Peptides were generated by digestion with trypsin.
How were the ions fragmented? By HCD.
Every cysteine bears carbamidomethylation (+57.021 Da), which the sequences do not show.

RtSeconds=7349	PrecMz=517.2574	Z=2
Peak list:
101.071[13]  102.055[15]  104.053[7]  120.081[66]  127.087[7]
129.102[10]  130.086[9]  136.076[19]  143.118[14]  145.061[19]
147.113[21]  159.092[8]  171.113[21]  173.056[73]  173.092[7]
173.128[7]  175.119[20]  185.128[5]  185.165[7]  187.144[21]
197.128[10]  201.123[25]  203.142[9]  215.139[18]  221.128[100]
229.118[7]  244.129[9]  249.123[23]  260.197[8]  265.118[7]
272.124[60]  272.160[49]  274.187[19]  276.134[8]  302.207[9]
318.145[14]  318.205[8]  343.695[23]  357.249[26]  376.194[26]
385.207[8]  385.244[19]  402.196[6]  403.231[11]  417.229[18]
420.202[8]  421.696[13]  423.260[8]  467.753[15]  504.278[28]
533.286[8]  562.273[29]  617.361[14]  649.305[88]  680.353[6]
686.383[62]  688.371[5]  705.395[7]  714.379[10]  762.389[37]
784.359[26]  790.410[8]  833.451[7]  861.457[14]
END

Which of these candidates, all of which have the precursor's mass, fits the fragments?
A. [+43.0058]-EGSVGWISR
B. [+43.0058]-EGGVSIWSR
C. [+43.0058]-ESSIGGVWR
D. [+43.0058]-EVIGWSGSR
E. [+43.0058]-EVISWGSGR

Answer: E ([+43.0058]-EVISWGSGR). Matched b and y ions by option: 3 for A, 3 for B, 3 for C, 7 for D and 9 for E.

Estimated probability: 0.99
Interpreted peaks: {"y1": 175.12, "y4": 376.19, "y5": 562.27, "y6": 649.31, "y7": 762.39, "y8": 861.46, "b1": 173.06, "b2": 272.12, "b3": 385.21, "b7-H2O": 784.36, "a1": 145.06, "a2": 244.13, "imm E": 102.06, "imm W": 159.09}